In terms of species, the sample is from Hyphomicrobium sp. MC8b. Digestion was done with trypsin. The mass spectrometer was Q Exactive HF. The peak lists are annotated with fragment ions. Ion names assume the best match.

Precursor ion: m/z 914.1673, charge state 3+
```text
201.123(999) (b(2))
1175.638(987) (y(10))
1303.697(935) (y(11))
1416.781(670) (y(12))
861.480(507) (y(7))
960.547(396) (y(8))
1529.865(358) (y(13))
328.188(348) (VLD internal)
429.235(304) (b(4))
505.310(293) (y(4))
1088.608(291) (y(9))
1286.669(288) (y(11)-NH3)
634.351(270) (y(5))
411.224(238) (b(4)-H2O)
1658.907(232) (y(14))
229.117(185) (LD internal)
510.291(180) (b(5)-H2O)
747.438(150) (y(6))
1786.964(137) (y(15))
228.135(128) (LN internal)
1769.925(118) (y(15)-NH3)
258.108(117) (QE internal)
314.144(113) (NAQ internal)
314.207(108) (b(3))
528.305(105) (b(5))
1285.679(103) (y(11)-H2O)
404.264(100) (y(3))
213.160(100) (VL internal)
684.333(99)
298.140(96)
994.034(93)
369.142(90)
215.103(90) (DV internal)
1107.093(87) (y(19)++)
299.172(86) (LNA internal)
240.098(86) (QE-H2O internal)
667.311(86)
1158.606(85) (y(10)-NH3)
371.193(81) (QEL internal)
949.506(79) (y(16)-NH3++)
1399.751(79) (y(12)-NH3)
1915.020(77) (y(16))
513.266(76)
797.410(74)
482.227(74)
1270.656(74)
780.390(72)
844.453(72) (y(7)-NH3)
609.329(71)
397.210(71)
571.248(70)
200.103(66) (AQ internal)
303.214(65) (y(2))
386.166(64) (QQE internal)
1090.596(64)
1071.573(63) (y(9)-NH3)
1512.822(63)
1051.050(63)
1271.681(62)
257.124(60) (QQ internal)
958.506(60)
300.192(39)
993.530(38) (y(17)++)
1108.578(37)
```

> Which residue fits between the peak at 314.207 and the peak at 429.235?
The peaks are 115.028 apart, matching aspartate (D) with residue mass 115.027.

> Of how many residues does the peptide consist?
Peptide length = 24 residues.

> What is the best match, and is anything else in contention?
TVLDVLNAQQELLQSQVNLETTKR [0.99]

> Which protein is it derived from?
Outer membrane protein (SAMN04488557_1836, A0A1I7NEL3, Hyphomicrobium facile), residues 402 to 425.